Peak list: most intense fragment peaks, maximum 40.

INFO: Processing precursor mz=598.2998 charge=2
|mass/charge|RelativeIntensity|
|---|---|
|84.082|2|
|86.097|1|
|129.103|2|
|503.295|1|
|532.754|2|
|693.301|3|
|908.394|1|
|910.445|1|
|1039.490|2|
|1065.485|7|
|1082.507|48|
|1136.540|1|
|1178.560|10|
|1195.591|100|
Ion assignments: 503.295 y4, 910.445 y7, 1039.490 y8, 693.301 b5, 908.394 b7, 532.754 b8++, 1195.591 precursor, 86.097 L/I immonium
Likeliest peptide: REMFESQRI [probable]
Modifications: none
Monoisotopic mass: 1194.5815 Da
Source protein: Forkhead box protein C1 (FOXC1, Q12948)
Measured neutral mass: 1194.585 Da
Residues the ladder does not order: M3-E5, S6-Q7

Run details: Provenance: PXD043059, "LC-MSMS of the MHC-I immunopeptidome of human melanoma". This sample is of Homo sapiens origin. The sample: extract: MHC class I immunoprecipitated peptides. The spectra come from peptides that were not subjected to protease digestion. Instrument | orbitrap.